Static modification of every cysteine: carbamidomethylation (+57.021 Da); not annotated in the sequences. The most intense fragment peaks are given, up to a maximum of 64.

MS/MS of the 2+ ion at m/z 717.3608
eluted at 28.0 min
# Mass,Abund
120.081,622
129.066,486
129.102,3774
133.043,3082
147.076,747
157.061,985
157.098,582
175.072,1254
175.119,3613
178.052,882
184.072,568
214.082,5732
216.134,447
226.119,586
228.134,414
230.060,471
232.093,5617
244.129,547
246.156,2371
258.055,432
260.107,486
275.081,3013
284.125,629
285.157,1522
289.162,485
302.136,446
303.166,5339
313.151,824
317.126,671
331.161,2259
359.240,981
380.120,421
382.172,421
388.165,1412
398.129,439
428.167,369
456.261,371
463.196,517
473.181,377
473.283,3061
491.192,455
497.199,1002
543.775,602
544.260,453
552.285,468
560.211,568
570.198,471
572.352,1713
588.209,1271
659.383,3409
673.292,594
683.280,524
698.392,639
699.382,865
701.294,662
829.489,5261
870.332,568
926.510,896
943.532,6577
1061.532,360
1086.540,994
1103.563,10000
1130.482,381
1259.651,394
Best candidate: SSGVCNLGSVNLAR
Estimated confidence: confident
Close rivals: -
Chemical formula: C57H100N20O21S
Precursor mass error: -1.5 ppm
Share of listed intensity explained: 88%
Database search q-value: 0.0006
Residues the ladder does not order: L7-G8
Peaks accounted for: 175.12 y1+, 246.16 y2+, 359.24 y3+, 473.28 y4+, 572.35 y5+, 659.38 y6+, 829.49 y8+, 943.53 y9+, 1103.56 y10+, 552.29 y10++, 1259.65 y12+, 175.07 b2+, 232.09 b3+, 331.16 b4+, 491.19 b5+, 456.26 y4-NH3+, 698.39 y7-H2O+, 699.38 y7-NH3+, 926.51 y9-NH3+, 1086.54 y10-NH3+, 543.78 y10-NH3++, 157.06 b2-H2O+, 214.08 b3-H2O+, 313.15 b4-H2O+, 473.18 b5-H2O+, 588.21 b6-NH3+, 701.29 b7-NH3+, 147.08 a2+, 303.17 a4+, 463.20 a5+, 129.10 internal GV-CO, 157.10 internal GV, 226.12 internal SGV-H2O, 228.13 internal NL, 244.13 internal SGV, 260.11 internal VC, 275.08 internal CN, 285.16 internal NLG, 317.13 internal GVC, 388.17 internal CNL, 133.04 immonium C(cam)

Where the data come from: For digestion, trypsin was used. The spectra come from Q Exactive, and fragmentation was by HCD.